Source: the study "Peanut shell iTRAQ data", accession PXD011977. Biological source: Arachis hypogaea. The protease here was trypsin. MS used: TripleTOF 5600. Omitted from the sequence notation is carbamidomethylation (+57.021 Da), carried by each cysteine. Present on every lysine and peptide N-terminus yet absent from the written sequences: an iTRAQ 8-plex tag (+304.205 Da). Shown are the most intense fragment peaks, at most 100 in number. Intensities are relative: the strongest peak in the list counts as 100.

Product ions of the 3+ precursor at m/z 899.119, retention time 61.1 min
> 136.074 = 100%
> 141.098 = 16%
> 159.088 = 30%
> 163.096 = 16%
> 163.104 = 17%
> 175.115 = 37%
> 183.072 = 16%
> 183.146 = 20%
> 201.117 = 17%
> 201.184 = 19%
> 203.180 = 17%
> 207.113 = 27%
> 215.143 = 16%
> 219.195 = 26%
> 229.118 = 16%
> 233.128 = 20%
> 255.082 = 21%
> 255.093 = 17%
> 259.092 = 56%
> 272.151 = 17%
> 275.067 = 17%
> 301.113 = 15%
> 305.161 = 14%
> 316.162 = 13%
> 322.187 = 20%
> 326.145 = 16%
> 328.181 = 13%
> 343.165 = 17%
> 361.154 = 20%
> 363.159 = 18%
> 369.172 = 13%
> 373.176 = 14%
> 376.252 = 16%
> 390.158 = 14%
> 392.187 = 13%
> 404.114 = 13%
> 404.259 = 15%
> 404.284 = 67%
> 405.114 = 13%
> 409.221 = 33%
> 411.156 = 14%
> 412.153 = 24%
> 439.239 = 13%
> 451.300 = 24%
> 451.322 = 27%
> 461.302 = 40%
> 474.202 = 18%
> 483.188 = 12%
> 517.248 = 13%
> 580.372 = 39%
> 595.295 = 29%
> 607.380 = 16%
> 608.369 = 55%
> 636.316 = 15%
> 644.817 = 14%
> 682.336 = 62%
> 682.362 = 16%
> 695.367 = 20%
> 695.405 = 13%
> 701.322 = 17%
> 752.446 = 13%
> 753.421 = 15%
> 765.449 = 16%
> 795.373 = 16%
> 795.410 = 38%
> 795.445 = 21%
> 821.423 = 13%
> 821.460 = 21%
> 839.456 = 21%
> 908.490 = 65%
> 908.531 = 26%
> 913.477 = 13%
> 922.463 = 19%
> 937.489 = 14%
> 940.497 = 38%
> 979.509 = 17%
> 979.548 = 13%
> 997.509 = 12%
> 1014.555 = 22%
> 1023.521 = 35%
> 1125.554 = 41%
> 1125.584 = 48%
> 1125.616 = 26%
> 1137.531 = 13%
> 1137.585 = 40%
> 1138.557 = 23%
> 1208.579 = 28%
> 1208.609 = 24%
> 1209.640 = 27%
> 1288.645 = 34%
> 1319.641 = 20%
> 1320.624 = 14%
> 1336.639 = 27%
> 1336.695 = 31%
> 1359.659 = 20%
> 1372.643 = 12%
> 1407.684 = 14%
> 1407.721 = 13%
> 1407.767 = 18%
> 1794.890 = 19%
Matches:
1. VGFSGSTGQYAQANDILSWSFR (secure, 99%)
Mods: only the fixed ones
Explained intensity: 43%
Backbone bonds with an ion: 19 of 21
Observed mass: 2694.335 Da
Order taken from the database: G5-S6, F21-R22
Peak identities:
322.187	y2
409.221	y3
595.295	y4
682.336	y5
795.410	y6
908.490	y7
1023.521	y8
1137.585	y9
1208.609	y10
1336.639	y11
1407.684	y12
404.284	b1
461.302	b2
608.369	b3
695.405	b4
839.456	b6
940.497	b7
997.509	b8
1125.584	b9
1288.645	b10
1359.659	b11
305.161	y2-NH3
392.187	y3-NH3
1319.641	y11-NH3
1137.531	y21-H2O^2+
821.460	b6-H2O
979.509	b8-H2O
580.372	a3
229.118	int DI
301.113	int AND
136.074	Y immonium